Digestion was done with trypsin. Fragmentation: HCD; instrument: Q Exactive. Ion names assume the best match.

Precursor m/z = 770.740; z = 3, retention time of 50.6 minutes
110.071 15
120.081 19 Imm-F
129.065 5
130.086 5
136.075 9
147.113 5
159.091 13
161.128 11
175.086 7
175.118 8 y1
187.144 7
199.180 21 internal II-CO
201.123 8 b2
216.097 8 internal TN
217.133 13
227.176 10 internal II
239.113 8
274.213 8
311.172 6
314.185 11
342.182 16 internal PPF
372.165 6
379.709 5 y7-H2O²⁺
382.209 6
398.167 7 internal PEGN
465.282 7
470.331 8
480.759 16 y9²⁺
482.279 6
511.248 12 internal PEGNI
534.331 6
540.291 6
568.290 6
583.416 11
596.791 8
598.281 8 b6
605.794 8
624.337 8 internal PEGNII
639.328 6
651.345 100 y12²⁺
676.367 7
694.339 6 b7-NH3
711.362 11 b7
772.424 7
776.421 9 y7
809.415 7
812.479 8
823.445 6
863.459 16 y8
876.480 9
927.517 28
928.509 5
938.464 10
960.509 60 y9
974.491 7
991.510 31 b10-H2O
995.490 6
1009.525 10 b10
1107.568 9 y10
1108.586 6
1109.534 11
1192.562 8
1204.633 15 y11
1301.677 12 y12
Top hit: ISPEGNIIGQPPFPSTATNITR
Confidence: probable
Molecular formula: C102H164N28O33 | Cleavages seen: 10 of 21 | Protein match: SCP domain-containing protein (VDGE_03487, A0A444RSY7) | Precursor neutral mass: 2309.198 Da | Residues the ladder does not order: I1-S2, P3-N6, I8-Q10, T16-T21